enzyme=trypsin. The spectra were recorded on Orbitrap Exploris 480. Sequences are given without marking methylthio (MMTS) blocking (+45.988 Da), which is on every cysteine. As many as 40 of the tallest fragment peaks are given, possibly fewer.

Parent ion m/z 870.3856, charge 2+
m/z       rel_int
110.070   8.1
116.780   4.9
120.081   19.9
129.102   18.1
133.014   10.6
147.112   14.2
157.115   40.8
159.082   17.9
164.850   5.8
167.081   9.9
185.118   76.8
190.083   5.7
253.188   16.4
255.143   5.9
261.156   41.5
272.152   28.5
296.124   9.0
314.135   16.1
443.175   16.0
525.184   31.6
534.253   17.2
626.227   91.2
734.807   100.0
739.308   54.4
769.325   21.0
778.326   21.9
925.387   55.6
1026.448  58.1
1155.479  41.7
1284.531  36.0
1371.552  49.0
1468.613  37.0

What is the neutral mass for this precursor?
Using (m/z − 1.00728) × 2, the mass is 1738.757 Da.

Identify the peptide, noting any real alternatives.
LASPSEETWITCDNK
Certainty: confident, 99%

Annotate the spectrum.
y1 147.112, y2 261.156, y4 525.184, y5 626.227, y6 739.308, y7 925.387, y8 1026.448, y9 1155.479, y10 1284.531, y11 1371.552, y12 1468.613, y12++ 734.807, y13++ 778.326, y1-H2O 129.102, y13-H2O++ 769.325, internal PSE-H2O 296.124, internal PSE 314.135, internal PSEE 443.175

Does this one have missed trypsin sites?
No, none.

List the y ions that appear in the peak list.
y1, y2, y4, y5, y6, y7, y8, y9, y10, y11, y12 and y13.